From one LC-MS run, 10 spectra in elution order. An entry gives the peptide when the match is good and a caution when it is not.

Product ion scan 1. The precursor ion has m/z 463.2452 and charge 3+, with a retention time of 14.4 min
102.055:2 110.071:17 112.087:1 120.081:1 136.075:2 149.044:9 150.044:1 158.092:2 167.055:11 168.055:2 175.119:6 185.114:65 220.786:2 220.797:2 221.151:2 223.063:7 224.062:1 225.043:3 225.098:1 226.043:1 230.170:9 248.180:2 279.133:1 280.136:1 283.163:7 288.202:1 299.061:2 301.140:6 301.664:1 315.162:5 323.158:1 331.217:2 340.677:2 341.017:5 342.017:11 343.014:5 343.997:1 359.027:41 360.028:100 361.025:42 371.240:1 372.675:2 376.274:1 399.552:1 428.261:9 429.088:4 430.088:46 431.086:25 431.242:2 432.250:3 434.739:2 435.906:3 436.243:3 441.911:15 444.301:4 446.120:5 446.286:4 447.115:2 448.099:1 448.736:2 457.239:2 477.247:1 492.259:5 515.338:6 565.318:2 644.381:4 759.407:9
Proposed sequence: (+229.16)-TLAEDHGM(+15.99)LR
Estimated probability: 90%
Peak annotations:
102.055: immonium E
110.071: immonium H
112.087: immonium R-NH3
158.092: y1-NH3
175.119: y1
230.170: intact tag
283.163: y5-CH4SO++
288.202: y2
315.162: y5++
331.217: b1
340.677: y6-CH4SO++
371.240: y3-CH4SO
372.675: y6++
428.261: y4-CH4SO
441.911: p-CH4SO+++
444.301: b2
448.736: b6++
457.239: p-H2O+++
477.247: b7++
492.259: y4
515.338: b3
565.318: y5-CH4SO
644.381: b4
759.407: b5

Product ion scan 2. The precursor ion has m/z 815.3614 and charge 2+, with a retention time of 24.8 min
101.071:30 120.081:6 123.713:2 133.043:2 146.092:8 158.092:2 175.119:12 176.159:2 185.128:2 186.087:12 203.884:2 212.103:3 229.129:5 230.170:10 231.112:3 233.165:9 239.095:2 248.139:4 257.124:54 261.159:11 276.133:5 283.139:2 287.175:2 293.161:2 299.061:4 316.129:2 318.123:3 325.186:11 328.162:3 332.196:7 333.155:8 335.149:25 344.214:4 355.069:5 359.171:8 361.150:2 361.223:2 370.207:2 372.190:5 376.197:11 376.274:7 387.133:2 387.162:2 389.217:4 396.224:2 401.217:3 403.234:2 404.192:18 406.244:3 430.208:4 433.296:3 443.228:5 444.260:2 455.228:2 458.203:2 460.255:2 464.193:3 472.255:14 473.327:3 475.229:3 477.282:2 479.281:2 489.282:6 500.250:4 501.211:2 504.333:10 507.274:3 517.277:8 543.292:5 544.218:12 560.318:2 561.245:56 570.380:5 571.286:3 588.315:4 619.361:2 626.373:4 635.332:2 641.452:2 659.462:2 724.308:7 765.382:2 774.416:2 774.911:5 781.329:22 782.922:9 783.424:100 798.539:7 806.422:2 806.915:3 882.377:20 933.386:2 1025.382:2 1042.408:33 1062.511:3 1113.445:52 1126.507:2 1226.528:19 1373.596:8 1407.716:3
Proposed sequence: AGQFLAC(+57.02)TGYPEC(+57.02)R
Estimated probability: 99%
Peak annotations:
101.071: a2
120.081: immonium F
133.043: immonium C(cam)
158.092: y1-NH3
175.119: y1
185.128: int(LA)
186.087: int(GQ)
229.129: a3
233.165: int(FL-CO)
248.139: int(QF-CO)
257.124: b3
261.159: int(FL)
276.133: int(QF)
318.123: y2-NH3
332.196: int(FLA)
333.155: int(GQF)
335.149: y2
376.197: a4
387.133: int(PEC(+57.02))
387.162: b4-NH3
389.217: int(QFL)
404.192: b4
460.255: int(QFLA)
464.193: y3
489.282: a5
500.250: b5-NH3
517.277: b5
544.218: y4-NH3
560.318: a6
561.245: y4
571.286: b6-NH3
588.315: b6
724.308: y5
781.329: y6
882.377: y7
1025.382: y8-NH3
1042.408: y8
1113.445: y9
1226.528: y10
1373.596: y11

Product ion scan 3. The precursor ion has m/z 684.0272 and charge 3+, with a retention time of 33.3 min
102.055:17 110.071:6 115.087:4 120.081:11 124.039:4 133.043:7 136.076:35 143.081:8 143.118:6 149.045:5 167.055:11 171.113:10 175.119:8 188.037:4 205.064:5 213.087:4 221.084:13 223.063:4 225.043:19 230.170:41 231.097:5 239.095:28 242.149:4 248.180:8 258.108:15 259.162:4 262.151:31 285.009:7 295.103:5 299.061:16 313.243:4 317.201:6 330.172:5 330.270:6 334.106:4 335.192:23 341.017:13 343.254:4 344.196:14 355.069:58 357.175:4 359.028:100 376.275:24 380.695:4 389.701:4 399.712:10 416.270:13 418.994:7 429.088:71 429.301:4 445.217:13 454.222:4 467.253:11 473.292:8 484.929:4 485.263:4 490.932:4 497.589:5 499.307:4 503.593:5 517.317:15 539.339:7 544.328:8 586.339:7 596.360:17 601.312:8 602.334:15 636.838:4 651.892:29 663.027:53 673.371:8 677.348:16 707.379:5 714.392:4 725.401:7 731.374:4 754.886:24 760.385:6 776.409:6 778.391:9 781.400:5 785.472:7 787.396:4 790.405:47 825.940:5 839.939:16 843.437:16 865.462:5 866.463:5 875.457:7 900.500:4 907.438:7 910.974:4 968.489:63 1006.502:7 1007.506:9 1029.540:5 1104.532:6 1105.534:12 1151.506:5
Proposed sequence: (+229.16)-EQNIEYLGM(+15.99)EGYK(+229.16) via the M+2 peak
Estimated probability: 75%
Peak annotations:
102.055: immonium E
136.076: immonium Y
230.170: intact tag
376.275: y1
539.339: y2
596.360: y3
601.312: b3
677.348: p-H2O+++
714.392: b4
725.401: y4
781.400: y11++
843.437: b5
865.462: y6-CH4SO
866.463: y6-CH4SO isotope
1006.502: b6
1007.506: b6 isotope

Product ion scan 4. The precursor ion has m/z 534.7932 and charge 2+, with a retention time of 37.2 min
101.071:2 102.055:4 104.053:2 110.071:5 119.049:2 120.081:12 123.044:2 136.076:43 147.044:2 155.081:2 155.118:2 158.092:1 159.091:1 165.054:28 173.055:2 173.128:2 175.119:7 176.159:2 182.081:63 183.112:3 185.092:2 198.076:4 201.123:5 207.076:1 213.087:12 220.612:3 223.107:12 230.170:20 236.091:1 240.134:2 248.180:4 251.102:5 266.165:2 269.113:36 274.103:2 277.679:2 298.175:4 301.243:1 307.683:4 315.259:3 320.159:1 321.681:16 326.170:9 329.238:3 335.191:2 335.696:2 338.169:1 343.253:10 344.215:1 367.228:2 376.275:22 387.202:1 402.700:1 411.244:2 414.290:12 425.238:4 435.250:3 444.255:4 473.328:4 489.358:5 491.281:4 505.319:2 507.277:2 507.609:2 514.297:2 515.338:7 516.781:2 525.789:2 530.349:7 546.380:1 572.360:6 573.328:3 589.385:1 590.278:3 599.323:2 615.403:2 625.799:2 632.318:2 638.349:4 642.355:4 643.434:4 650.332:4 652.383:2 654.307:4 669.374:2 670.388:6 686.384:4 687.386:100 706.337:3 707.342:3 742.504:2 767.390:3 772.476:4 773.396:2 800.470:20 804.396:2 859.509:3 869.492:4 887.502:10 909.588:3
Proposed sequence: (+229.16)-LATGDLSY
Estimated probability: 99%
Peak annotations:
136.076: immonium Y
173.055: int(GD)
173.128: int(LS-CO)
182.081: y1
183.112: int(LS-H2O)
201.123: int(LS)
230.170: intact tag
251.102: y2-H2O
269.113: y2
274.103: int(TGD)
315.259: a1
343.253: b1
414.290: b2
515.338: b3
525.789: p-H2O++
572.360: b4
669.374: b5-H2O
687.386: b5
772.476: a6
800.470: b6
859.509: a7
869.492: b7-H2O
887.502: b7

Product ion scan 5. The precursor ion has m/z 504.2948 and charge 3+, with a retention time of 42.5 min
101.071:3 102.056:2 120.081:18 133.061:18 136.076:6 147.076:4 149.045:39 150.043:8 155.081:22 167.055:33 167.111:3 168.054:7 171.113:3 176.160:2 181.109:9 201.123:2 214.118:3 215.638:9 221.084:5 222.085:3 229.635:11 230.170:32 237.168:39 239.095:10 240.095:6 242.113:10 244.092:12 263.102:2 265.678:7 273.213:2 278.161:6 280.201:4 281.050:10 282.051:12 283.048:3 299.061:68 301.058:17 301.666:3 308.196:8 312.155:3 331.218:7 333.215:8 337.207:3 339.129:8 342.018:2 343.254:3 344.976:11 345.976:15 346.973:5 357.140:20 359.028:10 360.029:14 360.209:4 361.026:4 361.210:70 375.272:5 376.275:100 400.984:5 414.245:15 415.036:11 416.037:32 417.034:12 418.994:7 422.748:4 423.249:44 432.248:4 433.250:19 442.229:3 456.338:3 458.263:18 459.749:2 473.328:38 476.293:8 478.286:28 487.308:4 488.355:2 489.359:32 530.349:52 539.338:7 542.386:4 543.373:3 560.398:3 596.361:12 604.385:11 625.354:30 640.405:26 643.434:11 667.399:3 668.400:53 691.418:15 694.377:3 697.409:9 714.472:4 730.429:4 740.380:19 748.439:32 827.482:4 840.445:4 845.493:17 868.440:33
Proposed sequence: (+229.16)-TFFN(+0.98)QIGPK(+229.16)
Estimated probability: 99%
Peak annotations:
101.071: immonium Q
120.081: immonium F
230.170: intact tag
237.168: y2++
265.678: y3++
331.218: b1
376.275: y1
473.328: y2
478.286: b2
530.349: y3
625.354: b3
643.434: y4
740.380: b4
840.445: a5
868.440: b5

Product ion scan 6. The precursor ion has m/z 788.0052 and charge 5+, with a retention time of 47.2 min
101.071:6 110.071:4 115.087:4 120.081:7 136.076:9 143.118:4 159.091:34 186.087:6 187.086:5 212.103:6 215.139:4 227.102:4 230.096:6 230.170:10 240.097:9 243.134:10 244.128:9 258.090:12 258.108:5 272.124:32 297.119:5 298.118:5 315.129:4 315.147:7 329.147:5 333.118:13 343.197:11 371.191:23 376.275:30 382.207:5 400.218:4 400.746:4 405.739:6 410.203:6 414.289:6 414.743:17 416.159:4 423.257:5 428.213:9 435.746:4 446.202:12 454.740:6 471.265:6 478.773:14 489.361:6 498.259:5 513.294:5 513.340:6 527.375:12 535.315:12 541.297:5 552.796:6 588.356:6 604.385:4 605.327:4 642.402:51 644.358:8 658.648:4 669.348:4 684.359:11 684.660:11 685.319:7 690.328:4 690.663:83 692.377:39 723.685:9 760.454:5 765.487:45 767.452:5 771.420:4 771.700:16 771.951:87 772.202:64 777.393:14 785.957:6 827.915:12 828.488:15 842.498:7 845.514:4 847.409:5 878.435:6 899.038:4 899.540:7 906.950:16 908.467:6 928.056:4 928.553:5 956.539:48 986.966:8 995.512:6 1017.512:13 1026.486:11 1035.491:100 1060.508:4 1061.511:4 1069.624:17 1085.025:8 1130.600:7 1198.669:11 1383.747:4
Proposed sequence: (+229.16)-ALLDWQIEQGIN(+0.98)GVVPC(+57.02)GTTGESATLSHEEHK(+229.16)
Estimated probability: 80%
Could also be: (+229.16)-ALLDWQIEQGINGVVPC(+57.02)GTTGESATLSHEEHK(+229.16) via the M+1 peak (confidence 5%)
The extra dalton could be deamidation or an isotope peak.
Peak annotations (top candidate):
101.071: immonium Q
110.071: immonium H
159.091: immonium W
186.087: int(QG)
215.139: int(TL)
230.096: int(PC(+57.02)-CO)
230.170: intact tag
240.097: int(EQ-H2O)
243.134: int(IE)
258.090: int(PC(+57.02))
258.108: int(EQ)
272.124: int(N(+0.98)GV)
297.119: int(EQG-H2O)
315.129: int(EQG)
315.147: int(WQ)
371.191: int(QIE)
376.275: y1
414.289: b2
416.159: int(PC(+57.02)GT)
428.213: int(IEQG)
454.740: y5++
498.259: y6++
513.340: y2
527.375: b3
605.327: y8++
642.402: b4
684.359: y10++
690.663: y17+++
723.685: y18+++
771.420: y4
777.393: y12++
827.915: y13++
828.488: b5
878.435: y14++
906.950: y15++
956.539: b6
986.966: y16++
995.512: y6
1026.486: y17-H2O++
1035.491: y17++
1069.624: b7
1085.025: y18++
1198.669: b8
1383.747: b10

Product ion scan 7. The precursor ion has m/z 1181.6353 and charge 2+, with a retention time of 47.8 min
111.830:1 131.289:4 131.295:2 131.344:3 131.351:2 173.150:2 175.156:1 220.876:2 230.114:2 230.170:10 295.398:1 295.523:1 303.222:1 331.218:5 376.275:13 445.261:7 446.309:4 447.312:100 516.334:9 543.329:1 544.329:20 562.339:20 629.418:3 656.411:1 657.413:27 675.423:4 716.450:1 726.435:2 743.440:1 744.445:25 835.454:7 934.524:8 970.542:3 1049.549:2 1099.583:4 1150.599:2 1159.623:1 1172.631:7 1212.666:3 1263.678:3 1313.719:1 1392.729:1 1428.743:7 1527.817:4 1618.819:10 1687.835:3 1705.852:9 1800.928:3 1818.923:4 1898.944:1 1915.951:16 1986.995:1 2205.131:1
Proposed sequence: (+229.16)-TNVISPEELTDVC(+57.02)LN(+0.98)AK(+229.16)
Estimated probability: 99%
Peak annotations:
230.170: intact tag
303.222: a1
331.218: b1
376.275: y1
445.261: b2
447.312: y2
516.334: a3
544.329: b3
562.339: y3
629.418: a4
657.413: b4
675.423: y4
716.450: a5
726.435: b5-H2O
744.445: b5
835.454: y5
934.524: y6
970.542: b7
1049.549: y7
1099.583: b8
1150.599: y8
1172.631: p-H2O++
1212.666: b9
1263.678: y9
1313.719: b10
1392.729: y10
1428.743: b11
1527.817: b12
1618.819: y12
1687.835: b13
1705.852: y13
1800.928: b14
1818.923: y14
1915.951: b15
1986.995: b16

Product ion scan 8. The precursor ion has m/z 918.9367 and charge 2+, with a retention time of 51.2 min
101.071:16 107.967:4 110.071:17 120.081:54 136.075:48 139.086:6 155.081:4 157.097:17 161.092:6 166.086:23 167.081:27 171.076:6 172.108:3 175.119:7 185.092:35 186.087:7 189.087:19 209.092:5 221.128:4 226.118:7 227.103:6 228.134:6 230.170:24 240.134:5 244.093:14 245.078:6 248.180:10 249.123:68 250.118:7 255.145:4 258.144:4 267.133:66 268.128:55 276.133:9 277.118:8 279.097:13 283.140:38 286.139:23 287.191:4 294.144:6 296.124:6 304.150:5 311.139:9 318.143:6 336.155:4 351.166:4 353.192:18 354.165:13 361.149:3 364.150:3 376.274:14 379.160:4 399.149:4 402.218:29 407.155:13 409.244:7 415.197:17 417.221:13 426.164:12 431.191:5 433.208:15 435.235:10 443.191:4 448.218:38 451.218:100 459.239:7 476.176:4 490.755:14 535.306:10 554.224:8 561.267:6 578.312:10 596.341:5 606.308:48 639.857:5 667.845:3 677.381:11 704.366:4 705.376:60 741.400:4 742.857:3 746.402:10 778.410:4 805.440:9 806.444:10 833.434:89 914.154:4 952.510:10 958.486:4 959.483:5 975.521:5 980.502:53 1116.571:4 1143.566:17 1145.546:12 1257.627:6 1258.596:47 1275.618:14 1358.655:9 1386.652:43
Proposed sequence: (+229.16)-GDGFVQFYDQPSTF
Estimated probability: 99%
Peak annotations:
101.071: immonium Q
120.081: immonium F
136.075: immonium Y
157.097: int(PS-CO)
161.092: int(ST-CO)
166.086: y1
167.081: int(PS-H2O)
171.076: int(ST-H2O)
185.092: int(PS)
189.087: int(ST)
226.118: int(QP)
228.134: int(VQ)
230.170: intact tag
244.093: int(DQ)
249.123: y2-H2O
267.133: y2
268.128: int(PST-H2O)
276.133: int(QF)
279.097: int(YD)
286.139: int(PST)
287.191: b1
311.139: int(FY)
336.155: y3-H2O
354.165: y3
402.218: b2
407.155: int(YDQ)
426.164: int(FYD)
433.208: y4-H2O
451.218: y4
459.239: b3
554.224: int(QFYD)
561.267: y5-H2O
578.312: a4
606.308: b4
677.381: a5
705.376: b5
805.440: a6
833.434: b6
952.510: a7
980.502: b7
1143.566: b8
1258.596: b9
1358.655: a10
1386.652: b10

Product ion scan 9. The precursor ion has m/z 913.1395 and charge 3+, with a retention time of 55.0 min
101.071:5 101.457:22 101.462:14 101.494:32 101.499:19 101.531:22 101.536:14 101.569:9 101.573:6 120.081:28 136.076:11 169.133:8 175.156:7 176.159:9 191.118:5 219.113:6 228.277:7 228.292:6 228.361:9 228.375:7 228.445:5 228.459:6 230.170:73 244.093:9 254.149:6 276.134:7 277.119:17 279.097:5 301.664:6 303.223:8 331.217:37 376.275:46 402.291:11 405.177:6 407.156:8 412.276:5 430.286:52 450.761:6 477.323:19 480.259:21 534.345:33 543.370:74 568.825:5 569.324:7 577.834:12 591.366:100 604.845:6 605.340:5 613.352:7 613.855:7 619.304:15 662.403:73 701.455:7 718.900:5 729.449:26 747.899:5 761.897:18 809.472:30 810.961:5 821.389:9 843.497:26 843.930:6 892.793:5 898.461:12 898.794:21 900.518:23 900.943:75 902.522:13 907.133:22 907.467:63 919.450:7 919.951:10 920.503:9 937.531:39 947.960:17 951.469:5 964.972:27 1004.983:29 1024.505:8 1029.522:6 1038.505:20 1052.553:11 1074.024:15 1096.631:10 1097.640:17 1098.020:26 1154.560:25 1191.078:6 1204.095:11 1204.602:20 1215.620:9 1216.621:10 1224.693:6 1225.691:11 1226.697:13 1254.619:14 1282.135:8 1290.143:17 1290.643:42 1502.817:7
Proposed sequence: (+229.16)-TVLWNGPVGAFEYDQFAGGTK(+229.16) with a sodium ion in place of a proton (+21.982 Da) (unlocalised)
Estimated probability: 90%
Peak annotations:
101.071: immonium Q
120.081: immonium F
136.076: immonium Y
191.118: int(AF-CO)
219.113: int(AF)
230.170: intact tag
244.093: int(DQ)
254.149: int(GPV)
276.134: int(QF)
279.097: int(YD)
303.223: a1
331.217: b1
376.275: y1
402.291: a2
407.156: int(YDQ)
412.276: b2-H2O
430.286: b2
477.323: y2
534.345: y3
543.370: b3
591.366: y4
662.403: y5
701.455: a4
729.449: b4
809.472: y6
821.389: y13++
843.497: b5
900.518: b6
907.133: p-H2O+++
907.467: p-NH3+++
919.450: y15++
919.951: y15++ isotope
920.503: y7-NH3
937.531: y7
947.960: y16++
1004.983: y17++
1052.553: y8
1096.631: b8
1098.020: y18++
1154.560: y19++
1204.095: y20++
1204.602: y20++ isotope
1215.620: y9
1216.621: y9 isotope
1224.693: b10

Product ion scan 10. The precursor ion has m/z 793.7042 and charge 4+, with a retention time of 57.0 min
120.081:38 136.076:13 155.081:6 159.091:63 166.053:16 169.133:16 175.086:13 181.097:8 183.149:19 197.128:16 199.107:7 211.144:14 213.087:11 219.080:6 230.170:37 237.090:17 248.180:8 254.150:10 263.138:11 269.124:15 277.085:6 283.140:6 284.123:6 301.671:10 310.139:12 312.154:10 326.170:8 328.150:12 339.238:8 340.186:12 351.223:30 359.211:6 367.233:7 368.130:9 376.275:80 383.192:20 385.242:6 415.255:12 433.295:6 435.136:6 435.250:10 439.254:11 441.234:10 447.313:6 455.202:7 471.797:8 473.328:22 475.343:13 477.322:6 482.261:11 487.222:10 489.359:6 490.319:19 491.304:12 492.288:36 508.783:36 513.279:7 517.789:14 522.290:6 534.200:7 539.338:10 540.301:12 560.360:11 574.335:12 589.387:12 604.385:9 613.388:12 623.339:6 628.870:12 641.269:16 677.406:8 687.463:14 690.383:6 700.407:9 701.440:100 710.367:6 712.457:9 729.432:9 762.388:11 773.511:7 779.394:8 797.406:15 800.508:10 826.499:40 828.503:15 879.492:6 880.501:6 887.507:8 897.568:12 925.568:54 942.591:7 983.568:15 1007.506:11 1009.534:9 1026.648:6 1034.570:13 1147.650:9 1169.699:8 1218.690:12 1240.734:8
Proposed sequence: (+229.16)-VVANVGGVPGNWGEPVGLPTEIVPLDK(+229.16)
Estimated probability: 90%
Peak annotations:
159.091: immonium W
230.170: intact tag
254.150: int(GVP)
269.124: int(PGN)
284.123: int(GEP)
310.139: int(PTE-H2O)
326.170: int(EPV)
328.150: int(PTE)
351.223: y4++
367.233: int(PVGL)
376.275: y1
383.192: int(GEPV)
439.254: int(EIVP)
441.234: int(LPTE)
455.202: int(PGNW)
491.304: y2
540.301: int(PTEIV)
604.385: y3
613.388: b4
641.269: int(PGNWGE)
677.406: y10++
701.440: y4
712.457: b5
800.508: y5
826.499: b7
897.568: a8
925.568: b8
1240.734: y9

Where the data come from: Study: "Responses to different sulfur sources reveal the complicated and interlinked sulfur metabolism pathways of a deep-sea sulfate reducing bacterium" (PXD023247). Sample: Oceanidesulfovibrio marinus. The sample: run type: fraction series; strain: CS1; material: cells. The sample was digested using trypsin. Tandem mass spectra were obtained on Q Exactive Plus by means of HCD fragmentation.